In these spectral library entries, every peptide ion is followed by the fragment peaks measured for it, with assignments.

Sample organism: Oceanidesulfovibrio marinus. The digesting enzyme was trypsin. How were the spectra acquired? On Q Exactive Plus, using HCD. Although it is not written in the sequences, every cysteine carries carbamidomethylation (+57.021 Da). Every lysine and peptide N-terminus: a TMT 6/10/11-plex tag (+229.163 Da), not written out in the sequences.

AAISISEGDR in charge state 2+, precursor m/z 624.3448
110.072/42
112.087/6 (R-NH3 immonium)
136.076/6
156.077/63
158.092/14 (y1-NH3)
175.119/100 (y1)
176.160/6
220.255/6
230.170/52 (tag ion)
239.095/9
248.180/8
272.124/16
273.212/13 (a1)
301.207/26 (b1)
330.140/12 (y3-NH3)
344.249/6 (a2)
347.167/37 (y3)
372.244/28 (b2)
376.275/13
411.705/10
430.286/7
485.328/22 (b3)
560.360/51
563.241/6 (y5)
572.360/22 (b4)
590.852/7
591.855/31
592.300/10
609.338/6
615.338/26 (parent-H2O++)
685.445/13 (b5)
763.359/13 (y7)
772.476/9 (b6)
876.442/8 (y8)
901.520/12 (b7)
947.478/14 (y9)
1018.513/10
1073.566/20 (b9)
1089.550/18
1090.553/32
How sure: 0.99

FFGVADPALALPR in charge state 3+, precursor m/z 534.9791
120.081/4 (F immonium)
141.102/12 (internal-PA-CO)
149.045/13
167.055/17
169.097/17 (internal-PA)
175.119/6 (y1)
185.092/3
187.071/9 (internal-AD)
220.471/5
221.084/4
223.064/6
230.170/5 (tag ion)
239.095/9
255.145/10 (y2-NH3)
272.171/9 (y2)
281.050/17
282.181/4 (internal-PAL)
284.123/4 (internal-ADP)
299.061/100
344.976/8
349.244/3 (a1)
353.218/3 (internal-PALA)
359.028/14
369.236/14 (y7++)
377.238/8 (b1)
385.255/10 (y3)
415.036/34
456.292/33 (y4)
482.259/3
503.107/7
524.307/4 (b2)
569.376/31 (y5)
581.328/32 (b3)
640.414/18 (y6)
652.403/6 (a4)
680.396/25 (b4)
737.466/25 (y7)
751.434/8 (b5)
866.460/30 (b6)
1034.553/3 (b8)
How sure: 0.99

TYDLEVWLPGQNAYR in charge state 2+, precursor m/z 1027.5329
114.167/11
114.172/7
114.223/12
114.228/8
114.278/7
159.092/5 (W immonium)
175.119/29 (y1)
175.156/5
176.160/6
204.086/7
230.170/38 (tag ion)
248.180/6
287.191/6
303.223/8 (a1)
331.217/30 (b1)
376.276/7
466.286/5 (a2)
473.327/9
494.280/14 (b2)
609.308/100 (b3)
722.393/17 (b4)
788.369/14 (y7-NH3)
805.395/81 (y7)
823.440/5 (a5)
851.435/47 (b5)
918.480/22 (y8)
950.503/45 (b6)
1006.022/5
1018.526/17 (parent-H2O++)
1104.558/31 (y9)
1108.590/5 (a7)
1136.583/32 (b7)
1203.628/20 (y10)
1249.667/36 (b8)
1332.667/10 (y11)
1445.753/34 (y12)
1560.775/7 (y13)
1723.844/7 (y14)
1895.932/5
1896.930/11
How sure: 0.99